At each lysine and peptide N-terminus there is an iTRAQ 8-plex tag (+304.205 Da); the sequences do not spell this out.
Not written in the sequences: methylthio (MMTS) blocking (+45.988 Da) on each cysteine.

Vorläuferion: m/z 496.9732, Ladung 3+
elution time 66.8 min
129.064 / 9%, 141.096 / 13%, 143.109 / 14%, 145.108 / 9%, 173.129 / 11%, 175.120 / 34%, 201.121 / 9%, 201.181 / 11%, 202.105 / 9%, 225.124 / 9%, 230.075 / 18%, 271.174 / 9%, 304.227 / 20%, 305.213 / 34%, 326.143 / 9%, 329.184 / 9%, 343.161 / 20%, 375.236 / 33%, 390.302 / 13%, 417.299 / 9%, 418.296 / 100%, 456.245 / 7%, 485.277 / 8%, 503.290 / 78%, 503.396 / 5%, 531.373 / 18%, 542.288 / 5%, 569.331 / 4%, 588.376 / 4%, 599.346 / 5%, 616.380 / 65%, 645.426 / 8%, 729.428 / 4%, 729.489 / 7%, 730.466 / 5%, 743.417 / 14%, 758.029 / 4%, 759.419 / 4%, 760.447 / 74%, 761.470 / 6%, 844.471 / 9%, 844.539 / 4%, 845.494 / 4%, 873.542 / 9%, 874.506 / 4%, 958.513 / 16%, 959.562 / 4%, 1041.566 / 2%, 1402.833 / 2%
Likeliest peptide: IINDLLQSLR, high
Modified residues: only the fixed ones | Monoisotopic mass: 1487.8978 Da | Error: -0.0 ppm | Share of listed intensity explained: 74% | From protein: Far upstream element-binding protein 2 (KHSRP, Q92945) | Precursor neutral mass: 1487.898 Da
Peak assignments:
175.120,y1
230.075,int(ND)
271.174,y2-NH3
305.213,intact tag
329.184,int(LQS)
343.161,int(IND)
375.236,y3
390.302,a1
418.296,b1
456.245,int(INDL)
485.277,y4-H2O
503.290,y4
503.396,a2
531.373,b2
599.346,y5-NH3
616.380,y5
645.426,b3
743.417,b4-NH3
760.447,b4
873.542,b5
958.513,y8

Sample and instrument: The sample under study is from Homo sapiens. The sample: strain: Calu-3; material: cells. The proteins had been digested by trypsin. Acquired on TripleTOF 5600.